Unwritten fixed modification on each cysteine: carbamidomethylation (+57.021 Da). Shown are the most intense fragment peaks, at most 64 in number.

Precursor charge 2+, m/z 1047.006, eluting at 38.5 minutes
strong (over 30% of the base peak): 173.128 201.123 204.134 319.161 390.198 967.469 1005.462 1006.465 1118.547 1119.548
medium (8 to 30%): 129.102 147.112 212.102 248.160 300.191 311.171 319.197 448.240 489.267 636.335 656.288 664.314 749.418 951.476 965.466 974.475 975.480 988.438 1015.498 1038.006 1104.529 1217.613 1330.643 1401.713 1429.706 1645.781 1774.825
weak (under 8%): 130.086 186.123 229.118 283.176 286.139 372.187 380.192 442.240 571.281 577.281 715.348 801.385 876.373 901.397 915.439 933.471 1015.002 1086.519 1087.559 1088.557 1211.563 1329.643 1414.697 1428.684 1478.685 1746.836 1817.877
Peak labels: y1-H2O+ at 129.102, y1-NH3+ at 130.086, y1+ at 147.112, y2+ at 248.160, int(GVE) at 286.139, y3+ at 319.197, b4+ at 442.240, y4+ at 448.240, b5+ at 571.281, y5+ at 577.281, y6+ at 664.314, b13++ at 715.348, b7-H2O+ at 801.385, b9-NH3+ at 988.438, b9+ at 1005.462, parent-H2O++ at 1038.006, y10+ at 1088.557, b10+ at 1118.547, b12+ at 1330.643, b13+ at 1429.706, b15+ at 1645.781, b16+ at 1774.825
Likeliest peptide: RGVEEFTADIPN(+0.98)VSEEATK
Est. probability: 65%
Other possibilities: other - 35%
Measured neutral mass: 2091.997 Da

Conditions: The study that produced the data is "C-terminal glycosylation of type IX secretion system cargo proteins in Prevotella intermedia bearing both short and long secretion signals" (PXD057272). Species of origin: Prevotella intermedia ATCC 25611 = DSM 20706. Sample details: strain: ATCC 25611; medium: brain-heart infusion and tryptic soy broth with hemin, vitamin K and cysteine; time: 24 h growth. Protease used: trypsin. The mass spectrometer used for acquisition was Orbitrap Fusion Lumos.